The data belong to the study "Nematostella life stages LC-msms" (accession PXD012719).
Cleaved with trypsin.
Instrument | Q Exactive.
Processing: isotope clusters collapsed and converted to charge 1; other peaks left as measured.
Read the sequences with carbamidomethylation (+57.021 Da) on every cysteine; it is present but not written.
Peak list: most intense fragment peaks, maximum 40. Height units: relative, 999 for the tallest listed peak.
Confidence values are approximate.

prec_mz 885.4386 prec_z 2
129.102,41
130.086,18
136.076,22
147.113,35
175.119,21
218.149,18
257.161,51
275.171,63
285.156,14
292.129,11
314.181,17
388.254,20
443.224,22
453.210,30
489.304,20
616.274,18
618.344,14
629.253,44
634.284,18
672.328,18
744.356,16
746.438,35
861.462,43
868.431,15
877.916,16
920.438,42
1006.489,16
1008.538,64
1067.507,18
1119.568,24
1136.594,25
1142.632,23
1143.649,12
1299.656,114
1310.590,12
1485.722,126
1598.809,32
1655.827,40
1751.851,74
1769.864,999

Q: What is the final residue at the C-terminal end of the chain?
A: Lysine, symbol K.

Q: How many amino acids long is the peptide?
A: It contains 17 residues.

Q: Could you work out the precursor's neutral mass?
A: By the relation M = (m/z − 1.00728) × 2, M is 1768.863 Da.

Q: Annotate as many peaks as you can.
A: 147.113 = y(1) | 218.149 = y(2) | 275.171 = y(3) | 388.254 = y(4) | 489.304 = y(5) | 618.344 = y(6) | 746.438 = y(7) | 861.462 = y(8) | 1008.538 = y(9) | 1136.594 = y(10) | 1299.656 = y(11) | 1485.722 = y(13) | 1598.809 = y(14) | 1655.827 = y(15) | 285.156 = b(4) | 634.284 = b(7) | 129.102 = y(1)-18 | 130.086 = y(1)-17 | 257.161 = y(3)-18 | 1119.568 = y(10)-17 | 453.210 = b(6)-18 | 616.274 = b(7)-18 | 1769.864 = parent | 136.076 = imm Y

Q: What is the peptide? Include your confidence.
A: GGGLGEYQFDKETLGAK (99%)

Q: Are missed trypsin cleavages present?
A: Yes, 1; the enzyme did not cut after K11.

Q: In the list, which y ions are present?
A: y1, y2, y3, y4, y5, y6, y7, y8, y9, y10, y11, y13, y14 and y15.

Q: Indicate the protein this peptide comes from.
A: Ferritin (NEMVEDRAFT_v1g208427, A7S8I5), residues 232 to 248.